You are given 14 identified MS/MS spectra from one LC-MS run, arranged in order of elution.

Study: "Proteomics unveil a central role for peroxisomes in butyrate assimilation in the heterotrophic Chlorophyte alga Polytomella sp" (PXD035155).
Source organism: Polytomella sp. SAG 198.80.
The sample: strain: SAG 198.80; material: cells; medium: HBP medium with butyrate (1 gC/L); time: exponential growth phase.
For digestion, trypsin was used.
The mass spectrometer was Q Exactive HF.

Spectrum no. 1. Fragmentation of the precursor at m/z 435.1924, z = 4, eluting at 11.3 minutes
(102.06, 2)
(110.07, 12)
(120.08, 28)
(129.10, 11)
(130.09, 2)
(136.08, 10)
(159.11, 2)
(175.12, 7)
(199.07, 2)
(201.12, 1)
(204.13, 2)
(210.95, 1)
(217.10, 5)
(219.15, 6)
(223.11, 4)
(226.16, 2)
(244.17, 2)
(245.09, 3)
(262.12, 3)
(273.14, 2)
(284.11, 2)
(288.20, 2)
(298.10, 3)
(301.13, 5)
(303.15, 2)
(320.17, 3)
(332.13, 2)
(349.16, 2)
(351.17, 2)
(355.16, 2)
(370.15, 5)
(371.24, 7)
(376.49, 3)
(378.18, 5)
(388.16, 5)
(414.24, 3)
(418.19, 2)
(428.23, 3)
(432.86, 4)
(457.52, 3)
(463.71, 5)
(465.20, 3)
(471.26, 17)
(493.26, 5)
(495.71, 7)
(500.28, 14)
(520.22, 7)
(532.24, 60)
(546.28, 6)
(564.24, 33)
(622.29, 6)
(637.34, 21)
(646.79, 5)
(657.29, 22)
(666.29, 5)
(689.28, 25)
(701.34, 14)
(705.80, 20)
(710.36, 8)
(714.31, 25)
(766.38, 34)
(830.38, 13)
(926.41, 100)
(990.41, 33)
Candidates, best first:
* VFNSYHC[+57.0215]EHEM[+15.9949]LR [high, 99%]
Intensity explained: 72%; Precursor neutral mass: 1736.740 Da
Peak assignments: 102.06 imm(E) | 110.07 imm(H) | 120.08 imm(F) | 136.08 imm(Y) | 175.12 y1 | 219.15 a2 | 288.20 y2 | 351.17 y5^2 | 370.15 internal-SYH-H2O | 371.24 y3-CH4SO | 376.49 y8^3 | 388.16 internal-SYH | 463.71 y7-CH4SO^2 | 495.71 y7^2 | 500.28 y4-CH4SO | 532.24 y8-CH4SO^2 | 546.28 y4-H2O | 564.24 y8^2 | 637.34 y5-CH4SO | 657.29 y10-CH4SO^2 | 689.28 y10^2 | 701.34 y5 | 766.38 y6-CH4SO | 830.38 y6 | 926.41 y7-CH4SO | 990.41 y7

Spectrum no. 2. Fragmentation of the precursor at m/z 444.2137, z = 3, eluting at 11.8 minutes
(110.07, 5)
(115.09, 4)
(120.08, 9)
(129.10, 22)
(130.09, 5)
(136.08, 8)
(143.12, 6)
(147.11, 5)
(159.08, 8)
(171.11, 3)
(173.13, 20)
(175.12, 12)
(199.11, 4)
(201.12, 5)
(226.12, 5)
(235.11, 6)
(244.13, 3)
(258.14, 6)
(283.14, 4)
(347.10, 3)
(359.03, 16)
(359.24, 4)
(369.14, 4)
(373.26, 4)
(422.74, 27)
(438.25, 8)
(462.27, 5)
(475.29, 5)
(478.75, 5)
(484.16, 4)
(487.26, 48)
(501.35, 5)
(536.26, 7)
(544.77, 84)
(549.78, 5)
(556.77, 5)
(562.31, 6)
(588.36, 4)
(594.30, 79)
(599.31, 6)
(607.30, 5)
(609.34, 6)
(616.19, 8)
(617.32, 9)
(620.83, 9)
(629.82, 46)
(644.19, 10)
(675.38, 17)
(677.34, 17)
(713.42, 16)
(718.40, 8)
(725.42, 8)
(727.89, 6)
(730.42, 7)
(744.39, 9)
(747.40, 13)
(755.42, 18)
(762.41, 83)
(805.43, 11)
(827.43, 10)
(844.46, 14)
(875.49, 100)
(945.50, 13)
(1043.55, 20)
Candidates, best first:
* VC[+57.0215]DAC[+57.0215]HITLNK [fairly high, 90%]
Intensity explained: 5%; Precursor neutral mass: 1329.619 Da
Peak assignments: 110.07 imm(H) | 130.09 y1-NH3 | 147.11 y1 | 244.13 y2-NH3 | 475.29 y4 | 478.75 y8^2 | 536.26 y9^2 | 588.36 y5 | 725.42 y6

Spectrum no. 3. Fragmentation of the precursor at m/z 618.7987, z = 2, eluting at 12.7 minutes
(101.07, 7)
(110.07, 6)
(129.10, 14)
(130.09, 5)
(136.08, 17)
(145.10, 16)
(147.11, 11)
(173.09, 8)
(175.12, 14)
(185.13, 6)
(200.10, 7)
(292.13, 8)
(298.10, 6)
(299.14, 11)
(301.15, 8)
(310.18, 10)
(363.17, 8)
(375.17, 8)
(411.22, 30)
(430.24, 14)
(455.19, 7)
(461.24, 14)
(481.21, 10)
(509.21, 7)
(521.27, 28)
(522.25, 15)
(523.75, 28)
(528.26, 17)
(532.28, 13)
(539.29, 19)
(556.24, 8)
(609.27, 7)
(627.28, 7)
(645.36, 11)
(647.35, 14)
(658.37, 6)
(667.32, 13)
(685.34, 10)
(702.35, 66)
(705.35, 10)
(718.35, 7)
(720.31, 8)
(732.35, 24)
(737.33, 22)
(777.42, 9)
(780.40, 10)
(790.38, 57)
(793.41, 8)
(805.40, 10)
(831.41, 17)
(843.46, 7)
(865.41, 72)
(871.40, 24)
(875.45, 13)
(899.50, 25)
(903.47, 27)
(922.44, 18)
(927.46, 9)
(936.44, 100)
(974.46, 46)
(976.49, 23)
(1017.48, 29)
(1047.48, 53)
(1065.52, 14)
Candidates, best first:
* TAQAYYQTYK [high, 99%]
Intensity explained: 46%; Precursor neutral mass: 1235.583 Da
Peak assignments: 101.07 imm(Q) | 129.10 y1-H2O | 130.09 y1-NH3 | 136.08 imm(Y) | 145.10 a2 | 147.11 y1 | 173.09 b2 | 200.10 internal-AQ | 292.13 internal-YQ | 301.15 b3 | 310.18 y2 | 363.17 internal-QAY | 411.22 y3 | 455.19 internal-YYQ | 521.27 y4-H2O | 523.75 y8-H2O^2 | 539.29 y4 | 556.24 internal-YYQT | 702.35 y5 | 865.41 y6 | 936.44 y7 | 1047.48 y8-NH3

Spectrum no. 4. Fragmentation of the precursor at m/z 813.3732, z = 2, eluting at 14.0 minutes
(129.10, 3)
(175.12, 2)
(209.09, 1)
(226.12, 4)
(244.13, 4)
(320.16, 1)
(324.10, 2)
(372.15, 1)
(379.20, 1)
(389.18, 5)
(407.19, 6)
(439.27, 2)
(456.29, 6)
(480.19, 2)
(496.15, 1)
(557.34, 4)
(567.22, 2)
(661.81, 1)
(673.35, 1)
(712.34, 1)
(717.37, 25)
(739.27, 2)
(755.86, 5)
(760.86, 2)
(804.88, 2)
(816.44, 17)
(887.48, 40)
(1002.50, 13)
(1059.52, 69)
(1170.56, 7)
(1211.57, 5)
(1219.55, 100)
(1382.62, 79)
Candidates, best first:
* DKYC[+57.0215]GDAVC[+57.0215]TPAIR [high, 99%]
Intensity explained: 93%; Precursor neutral mass: 1624.732 Da
Peak assignments: 175.12 y1 | 226.12 b2-H2O | 244.13 b2 | 324.10 internal-YC[+57.0215] | 379.20 a3 | 389.18 b3-H2O | 407.19 b3 | 439.27 y4-NH3 | 456.29 y4 | 496.15 internal-YC[+57.0215]GD | 557.34 y5 | 567.22 b4 | 717.37 y6 | 739.27 b6 | 755.86 y13^2 | 816.44 y7 | 887.48 y8 | 1002.50 y9 | 1059.52 y10 | 1219.55 y11 | 1382.62 y12

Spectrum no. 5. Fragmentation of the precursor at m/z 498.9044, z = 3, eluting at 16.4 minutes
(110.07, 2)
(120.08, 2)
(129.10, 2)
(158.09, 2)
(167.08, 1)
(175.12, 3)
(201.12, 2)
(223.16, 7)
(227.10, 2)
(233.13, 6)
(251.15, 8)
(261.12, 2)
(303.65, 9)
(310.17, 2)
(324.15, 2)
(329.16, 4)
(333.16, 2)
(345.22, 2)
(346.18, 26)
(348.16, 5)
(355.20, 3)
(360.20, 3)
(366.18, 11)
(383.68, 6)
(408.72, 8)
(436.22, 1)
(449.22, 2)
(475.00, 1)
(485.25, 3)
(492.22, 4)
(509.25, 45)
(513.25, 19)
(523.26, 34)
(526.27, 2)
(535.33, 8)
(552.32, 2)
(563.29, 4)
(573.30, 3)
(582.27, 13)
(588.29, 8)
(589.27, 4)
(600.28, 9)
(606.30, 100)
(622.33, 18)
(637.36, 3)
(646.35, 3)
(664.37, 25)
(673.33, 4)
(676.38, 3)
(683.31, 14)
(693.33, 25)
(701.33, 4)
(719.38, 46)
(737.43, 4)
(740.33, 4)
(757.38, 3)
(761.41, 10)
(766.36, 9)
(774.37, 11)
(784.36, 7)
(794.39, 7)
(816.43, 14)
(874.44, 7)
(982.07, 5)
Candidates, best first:
* HIDFSTTSPYGGGR [high, 99%]
Intensity explained: 57%; Precursor neutral mass: 1493.691 Da
Peak assignments: 110.07 imm(H) | 120.08 imm(F) | 158.09 y1-NH3 | 175.12 y1 | 223.16 a2 | 233.13 internal-PY-CO | 251.15 b2 | 261.12 internal-PY | 303.65 y6^2 | 329.16 y4-NH3 | 346.18 y4 | 348.16 b3-H2O | 366.18 b3 | 485.25 a4 | 492.22 y5-NH3 | 509.25 y5 | 513.25 b4 | 582.27 b5-H2O | 589.27 y6-NH3 | 600.28 b5 | 606.30 y6 | 673.33 a6 | 683.31 b6-H2O | 693.33 y7 | 701.33 b6 | 784.36 b7-H2O | 794.39 y8

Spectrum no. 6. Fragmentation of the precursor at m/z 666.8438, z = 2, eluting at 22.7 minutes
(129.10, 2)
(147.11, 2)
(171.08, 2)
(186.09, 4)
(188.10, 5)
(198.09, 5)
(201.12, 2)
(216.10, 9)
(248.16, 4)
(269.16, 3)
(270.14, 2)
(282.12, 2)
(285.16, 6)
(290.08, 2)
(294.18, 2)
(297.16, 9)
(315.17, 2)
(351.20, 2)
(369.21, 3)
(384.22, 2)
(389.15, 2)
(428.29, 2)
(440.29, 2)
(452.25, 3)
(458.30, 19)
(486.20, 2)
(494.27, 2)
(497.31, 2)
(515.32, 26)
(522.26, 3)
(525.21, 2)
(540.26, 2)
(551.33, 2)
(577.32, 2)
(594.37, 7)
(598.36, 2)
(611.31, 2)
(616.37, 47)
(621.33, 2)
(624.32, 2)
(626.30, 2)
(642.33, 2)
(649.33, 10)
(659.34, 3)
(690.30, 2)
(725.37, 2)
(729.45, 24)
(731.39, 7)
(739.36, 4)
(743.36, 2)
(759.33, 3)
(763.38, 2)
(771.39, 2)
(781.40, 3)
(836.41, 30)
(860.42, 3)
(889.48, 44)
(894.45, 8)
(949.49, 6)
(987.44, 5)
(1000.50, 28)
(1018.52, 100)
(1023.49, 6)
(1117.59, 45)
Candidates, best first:
* NTVEC[+57.0215]ITGPLTK [high, 99%]
Intensity explained: 71%; Precursor neutral mass: 1331.673 Da
Peak assignments: 129.10 y1-H2O | 147.11 y1 | 188.10 a2 | 198.09 b2-H2O | 201.12 internal-TV | 216.10 b2 | 248.16 y2 | 290.08 internal-EC[+57.0215] | 297.16 b3-H2O | 315.17 b3 | 369.21 internal-ITGP | 389.15 internal-VEC[+57.0215] | 440.29 y4-H2O | 458.30 y4 | 497.31 y5-H2O | 515.32 y5 | 598.36 y6-H2O | 616.37 y6 | 729.45 y7 | 889.48 y8 | 1000.50 y9-H2O | 1018.52 y9 | 1117.59 y10

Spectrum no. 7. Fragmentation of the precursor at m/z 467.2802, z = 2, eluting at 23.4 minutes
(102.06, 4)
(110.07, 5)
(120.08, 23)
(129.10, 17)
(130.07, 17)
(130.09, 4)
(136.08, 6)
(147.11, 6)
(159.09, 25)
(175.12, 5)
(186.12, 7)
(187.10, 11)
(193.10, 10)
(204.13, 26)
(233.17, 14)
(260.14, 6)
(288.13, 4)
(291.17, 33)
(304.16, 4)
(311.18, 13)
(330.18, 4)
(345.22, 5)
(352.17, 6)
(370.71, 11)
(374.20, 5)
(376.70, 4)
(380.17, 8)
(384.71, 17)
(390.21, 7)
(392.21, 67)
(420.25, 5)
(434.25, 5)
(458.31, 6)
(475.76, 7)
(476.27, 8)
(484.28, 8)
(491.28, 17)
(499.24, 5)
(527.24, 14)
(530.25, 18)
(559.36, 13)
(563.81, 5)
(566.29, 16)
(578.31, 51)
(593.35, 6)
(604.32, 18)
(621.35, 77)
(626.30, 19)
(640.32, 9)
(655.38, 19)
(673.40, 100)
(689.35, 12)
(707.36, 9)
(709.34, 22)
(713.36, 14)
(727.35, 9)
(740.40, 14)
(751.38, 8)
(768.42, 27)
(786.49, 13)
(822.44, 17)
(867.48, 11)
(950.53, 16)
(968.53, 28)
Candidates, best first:
* FLNTIAVR [high, 99%]
Intensity explained: 20%; Precursor neutral mass: 932.546 Da
Peak assignments: 120.08 imm(F) | 175.12 y1 | 233.17 a2 | 345.22 y3 | 458.31 y4 | 559.36 y5 | 655.38 y6-H2O | 673.40 y6 | 786.49 y7
Apparently also in the isolation window: KLGANHFVTWESVTSGK, charge 4, m/z 466.00; its peaks: 147.11 y1 | 204.13 y2 | 291.17 y3 | 392.21 y4 | 484.28 b5 | 491.28 y5 | 578.31 y6 | 621.35 b6 | 707.36 y7 | 768.42 b7 | 867.48 b8 | 968.53 b9

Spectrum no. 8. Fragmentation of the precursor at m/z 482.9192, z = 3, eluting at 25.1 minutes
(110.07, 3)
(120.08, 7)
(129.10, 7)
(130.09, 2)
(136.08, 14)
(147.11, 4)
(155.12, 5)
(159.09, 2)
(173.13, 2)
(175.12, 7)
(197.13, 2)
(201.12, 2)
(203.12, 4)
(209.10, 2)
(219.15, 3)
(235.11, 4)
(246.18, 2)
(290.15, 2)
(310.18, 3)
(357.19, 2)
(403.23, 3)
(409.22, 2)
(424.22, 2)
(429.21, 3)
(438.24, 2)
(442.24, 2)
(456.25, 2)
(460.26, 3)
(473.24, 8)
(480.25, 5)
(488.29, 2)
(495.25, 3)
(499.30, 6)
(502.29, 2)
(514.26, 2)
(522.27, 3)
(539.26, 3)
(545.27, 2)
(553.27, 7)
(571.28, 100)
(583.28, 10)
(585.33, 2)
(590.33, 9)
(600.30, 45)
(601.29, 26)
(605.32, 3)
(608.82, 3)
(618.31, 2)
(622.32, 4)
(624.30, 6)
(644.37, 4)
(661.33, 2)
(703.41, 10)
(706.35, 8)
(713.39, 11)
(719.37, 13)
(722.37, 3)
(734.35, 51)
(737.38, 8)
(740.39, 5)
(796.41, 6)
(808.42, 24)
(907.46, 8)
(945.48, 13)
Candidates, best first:
* VMSIAHAIEANYK [high, 99%]
Intensity explained: 32%; Precursor neutral mass: 1445.736 Da
Peak assignments: 110.07 imm(H) | 129.10 y1-H2O | 130.09 y1-NH3 | 136.08 imm(Y) | 147.11 y1 | 203.12 a2 | 310.18 y2 | 403.23 b8-H2O^2 | 409.22 internal-SIAH | 424.22 y3 | 473.24 y8^2 | 495.25 y4 | 600.30 y11-NH3^2 | 608.82 y11^2 | 624.30 y5 | 719.37 y6-H2O | 737.38 y6 | 808.42 y7 | 945.48 y8

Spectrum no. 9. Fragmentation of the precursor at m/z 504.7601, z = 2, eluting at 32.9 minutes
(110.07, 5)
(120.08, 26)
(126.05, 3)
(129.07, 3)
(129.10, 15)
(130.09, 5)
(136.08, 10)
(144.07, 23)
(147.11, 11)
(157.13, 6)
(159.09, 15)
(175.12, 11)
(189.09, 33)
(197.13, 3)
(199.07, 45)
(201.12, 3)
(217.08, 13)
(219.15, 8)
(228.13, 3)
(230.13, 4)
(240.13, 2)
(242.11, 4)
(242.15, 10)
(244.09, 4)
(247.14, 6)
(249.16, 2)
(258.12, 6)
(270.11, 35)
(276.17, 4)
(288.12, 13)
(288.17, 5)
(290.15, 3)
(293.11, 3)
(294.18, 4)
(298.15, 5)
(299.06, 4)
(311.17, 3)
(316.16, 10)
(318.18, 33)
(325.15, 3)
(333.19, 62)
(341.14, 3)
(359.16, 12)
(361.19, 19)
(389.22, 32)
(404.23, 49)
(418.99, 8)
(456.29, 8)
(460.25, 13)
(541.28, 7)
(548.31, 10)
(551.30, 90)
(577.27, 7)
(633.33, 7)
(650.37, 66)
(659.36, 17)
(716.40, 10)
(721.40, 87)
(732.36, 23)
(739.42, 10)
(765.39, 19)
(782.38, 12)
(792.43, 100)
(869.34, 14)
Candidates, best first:
* DTAAVFAWK [high, 99%]
Intensity explained: 73%; Precursor neutral mass: 1007.506 Da
Peak assignments: 120.08 imm(F) | 129.10 y1-H2O | 130.09 y1-NH3 | 147.11 y1 | 159.09 imm(W) | 189.09 a2 | 199.07 b2-H2O | 217.08 b2 | 219.15 internal-VF-CO | 230.13 internal-AW-CO | 242.15 internal-AAV | 247.14 internal-VF | 258.12 internal-AW | 270.11 b3-H2O | 288.12 b3 | 316.16 y2-NH3 | 318.18 internal-AVF | 333.19 y2 | 341.14 b4-H2O | 359.16 b4 | 389.22 internal-AAVF | 404.23 y3 | 551.30 y4 | 650.37 y5 | 721.40 y6 | 792.43 y7

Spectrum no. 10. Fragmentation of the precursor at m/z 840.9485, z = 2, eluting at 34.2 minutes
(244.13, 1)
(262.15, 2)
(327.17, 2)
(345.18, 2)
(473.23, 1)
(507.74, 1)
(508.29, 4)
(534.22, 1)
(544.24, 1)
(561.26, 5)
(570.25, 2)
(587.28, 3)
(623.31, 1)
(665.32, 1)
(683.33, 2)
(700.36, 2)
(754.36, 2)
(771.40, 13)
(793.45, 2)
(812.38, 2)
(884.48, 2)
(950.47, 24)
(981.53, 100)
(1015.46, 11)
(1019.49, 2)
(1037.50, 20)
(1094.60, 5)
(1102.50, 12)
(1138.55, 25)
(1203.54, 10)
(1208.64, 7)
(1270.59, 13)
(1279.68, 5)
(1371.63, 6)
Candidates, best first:
* LNSSANIPLPLPSDSR [high, 99%]
Intensity explained: 46%; Precursor neutral mass: 1679.882 Da
Peak assignments: 262.15 y2 | 473.23 b5 | 544.24 y5-NH3 | 561.26 y5 | 570.25 b6-NH3 | 587.28 b6 | 683.33 b7-NH3 | 700.36 b7 | 754.36 y7-NH3 | 771.40 y7 | 884.48 y8 | 981.53 y9

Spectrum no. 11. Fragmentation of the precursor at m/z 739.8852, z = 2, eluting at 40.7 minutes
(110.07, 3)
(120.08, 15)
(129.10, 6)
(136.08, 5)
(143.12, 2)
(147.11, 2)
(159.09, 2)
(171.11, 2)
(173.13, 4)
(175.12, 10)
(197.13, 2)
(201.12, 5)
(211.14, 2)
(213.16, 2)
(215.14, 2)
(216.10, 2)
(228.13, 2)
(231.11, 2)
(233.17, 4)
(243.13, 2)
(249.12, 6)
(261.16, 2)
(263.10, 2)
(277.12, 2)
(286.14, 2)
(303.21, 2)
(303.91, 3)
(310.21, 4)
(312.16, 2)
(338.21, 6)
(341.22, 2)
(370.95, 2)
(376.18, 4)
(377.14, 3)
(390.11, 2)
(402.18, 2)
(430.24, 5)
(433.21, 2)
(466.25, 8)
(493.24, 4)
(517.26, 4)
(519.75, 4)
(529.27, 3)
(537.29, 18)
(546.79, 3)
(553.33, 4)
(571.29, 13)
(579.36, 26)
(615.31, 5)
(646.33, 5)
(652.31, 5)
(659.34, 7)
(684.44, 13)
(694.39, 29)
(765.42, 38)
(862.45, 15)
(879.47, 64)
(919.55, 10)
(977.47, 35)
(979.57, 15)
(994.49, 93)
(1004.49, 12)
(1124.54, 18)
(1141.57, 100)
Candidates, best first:
* [-17.0265]-QLIFDNADYIKR [high, 99%]
Intensity explained: 72%; Precursor neutral mass: 1477.756 Da
Peak assignments: 120.08 imm(F) | 136.08 imm(Y) | 175.12 y1 | 197.13 a2 | 233.17 internal-IF-CO | 261.16 internal-IF | 263.10 internal-FD | 303.21 y2 | 310.21 a3 | 338.21 b3 | 376.18 internal-IFD | 377.14 internal-FDN | 571.29 y9^2 | 579.36 y4 | 694.39 y5 | 765.42 y6 | 862.45 y7-NH3 | 879.47 y7 | 977.47 y8-NH3 | 994.49 y8 | 1124.54 y9-NH3 | 1141.57 y9

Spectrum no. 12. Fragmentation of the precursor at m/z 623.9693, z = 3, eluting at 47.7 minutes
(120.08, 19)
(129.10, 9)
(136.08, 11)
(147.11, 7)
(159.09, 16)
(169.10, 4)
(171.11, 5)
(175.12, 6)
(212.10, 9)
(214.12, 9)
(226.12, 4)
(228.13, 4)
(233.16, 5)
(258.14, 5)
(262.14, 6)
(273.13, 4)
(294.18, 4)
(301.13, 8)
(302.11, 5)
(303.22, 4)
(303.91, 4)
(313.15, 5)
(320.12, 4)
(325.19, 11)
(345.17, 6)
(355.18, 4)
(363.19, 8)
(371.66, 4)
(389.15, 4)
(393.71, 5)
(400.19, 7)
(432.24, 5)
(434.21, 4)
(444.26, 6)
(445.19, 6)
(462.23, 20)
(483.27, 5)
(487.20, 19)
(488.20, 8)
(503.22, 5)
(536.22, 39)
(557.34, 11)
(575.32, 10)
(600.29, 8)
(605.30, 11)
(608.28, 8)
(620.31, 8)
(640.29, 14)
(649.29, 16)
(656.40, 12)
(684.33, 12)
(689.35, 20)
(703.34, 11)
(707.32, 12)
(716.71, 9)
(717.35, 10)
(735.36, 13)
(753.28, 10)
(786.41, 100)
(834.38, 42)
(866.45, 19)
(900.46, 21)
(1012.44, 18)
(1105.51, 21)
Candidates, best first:
* VNWWDAPTNPNIWEK [high, 99%]
Intensity explained: 35%; Precursor neutral mass: 1868.886 Da
Peak assignments: 129.10 y1-H2O | 147.11 y1 | 159.09 imm(W) | 214.12 b2 | 258.14 y2-H2O | 313.15 internal-PTN | 325.19 internal-PNI | 393.71 y6^2 | 400.19 b3 | 462.23 y3 | 488.20 internal-WWD | 575.32 y4 | 689.35 y5 | 786.41 y6 | 900.46 y7

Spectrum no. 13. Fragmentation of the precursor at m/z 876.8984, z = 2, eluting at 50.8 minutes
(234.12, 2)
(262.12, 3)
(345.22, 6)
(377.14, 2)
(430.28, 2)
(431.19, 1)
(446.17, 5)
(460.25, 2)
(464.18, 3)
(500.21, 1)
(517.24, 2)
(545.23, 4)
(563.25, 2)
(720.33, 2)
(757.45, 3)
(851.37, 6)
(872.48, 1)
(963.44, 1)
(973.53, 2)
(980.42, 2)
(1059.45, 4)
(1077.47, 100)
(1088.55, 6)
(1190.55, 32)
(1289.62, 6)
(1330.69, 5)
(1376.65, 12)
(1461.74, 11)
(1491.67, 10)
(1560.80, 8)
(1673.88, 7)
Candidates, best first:
* NFDSVIPEMMEDGIR [high, 99%]
Intensity explained: 80%; Precursor neutral mass: 1751.782 Da
Peak assignments: 234.12 a2 | 262.12 b2 | 345.22 y3 | 377.14 b3 | 446.17 b4-H2O | 460.25 y4 | 464.18 b4 | 545.23 b5-H2O | 563.25 b5 | 720.33 y6 | 851.37 y7 | 980.42 y8 | 1059.45 y9-H2O | 1077.47 y9 | 1190.55 y10 | 1289.62 y11 | 1376.65 y12 | 1491.67 y13
Apparently also in the isolation window: TAQSGLGTAAVIVMNKDTDVIDAIAR, charge 3, m/z 877.47; its peaks: 430.28 y4 | 757.45 y7 | 872.48 y8 | 973.53 y9 | 1088.55 y10 | 1330.69 y12 | 1461.74 y13 | 1560.80 y14 | 1673.88 y15

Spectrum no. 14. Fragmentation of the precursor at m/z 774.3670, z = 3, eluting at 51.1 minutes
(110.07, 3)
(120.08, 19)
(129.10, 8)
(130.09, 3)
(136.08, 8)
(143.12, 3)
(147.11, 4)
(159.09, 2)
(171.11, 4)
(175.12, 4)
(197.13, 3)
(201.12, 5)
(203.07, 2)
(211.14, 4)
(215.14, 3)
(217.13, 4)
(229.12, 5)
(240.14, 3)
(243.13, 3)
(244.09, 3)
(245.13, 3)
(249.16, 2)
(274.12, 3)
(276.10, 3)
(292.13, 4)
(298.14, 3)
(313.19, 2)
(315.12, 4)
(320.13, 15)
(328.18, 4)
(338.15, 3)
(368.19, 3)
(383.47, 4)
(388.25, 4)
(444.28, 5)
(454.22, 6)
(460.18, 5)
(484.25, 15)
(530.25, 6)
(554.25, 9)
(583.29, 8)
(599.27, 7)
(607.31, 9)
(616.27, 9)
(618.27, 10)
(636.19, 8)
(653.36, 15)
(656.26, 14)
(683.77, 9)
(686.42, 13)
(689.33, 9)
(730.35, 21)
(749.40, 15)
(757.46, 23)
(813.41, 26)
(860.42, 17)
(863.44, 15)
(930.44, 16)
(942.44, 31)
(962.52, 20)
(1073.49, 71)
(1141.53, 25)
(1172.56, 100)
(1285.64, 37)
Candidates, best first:
* DGFVM[+15.9949]GEGAGVLVMESLEHAEK [fairly high, 90%]
Intensity explained: 49%; Precursor neutral mass: 2320.079 Da
Peak assignments: 110.07 imm(H) | 120.08 imm(F) | 129.10 y1-H2O | 130.09 y1-NH3 | 147.11 y1 | 201.12 internal-SL | 215.14 internal-LE-CO | 243.13 internal-LE | 244.09 internal-GEG | 292.13 a3 | 298.14 y5-H2O^2 | 320.13 b3 | 338.15 internal-EHA | 484.25 y4 | 813.41 y7 | 942.44 y8 | 1073.49 y9 | 1172.56 y10 | 1285.64 y11